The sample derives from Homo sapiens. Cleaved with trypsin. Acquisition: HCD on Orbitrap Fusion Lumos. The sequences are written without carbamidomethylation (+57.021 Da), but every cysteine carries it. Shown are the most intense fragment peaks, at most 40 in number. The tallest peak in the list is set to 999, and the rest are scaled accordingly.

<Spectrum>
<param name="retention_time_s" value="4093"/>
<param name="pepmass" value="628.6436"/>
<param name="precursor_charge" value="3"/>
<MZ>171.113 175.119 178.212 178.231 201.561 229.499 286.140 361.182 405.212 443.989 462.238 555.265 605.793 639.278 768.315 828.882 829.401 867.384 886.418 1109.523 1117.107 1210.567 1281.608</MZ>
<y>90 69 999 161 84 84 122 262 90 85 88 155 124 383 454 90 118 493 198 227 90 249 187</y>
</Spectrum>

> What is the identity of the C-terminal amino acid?
The residue is arginine (R).

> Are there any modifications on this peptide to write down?
Affirmative: a diglycine remnant of ubiquitin on K9.

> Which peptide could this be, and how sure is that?
IGDFGLATK[+114.0429]VEYDGER - almost certain

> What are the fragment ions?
{"b2": 171.113, "y1": 175.119, "b3": 286.140, "y3": 361.182, "y8^2": 555.265, "y9^2": 605.793, "y5": 639.278, "y6": 768.315, "y7": 867.384, "y8": 1109.523, "y9": 1210.567, "y10": 1281.608}

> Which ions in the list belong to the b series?
b2 and b3.

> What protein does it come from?
Serine/threonine-protein kinase PLK1 (PLK1, P53350), residues 192 to 207.

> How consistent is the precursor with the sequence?
The calculated m/z equals 628.6426; accordingly, the error equals +1.5 ppm.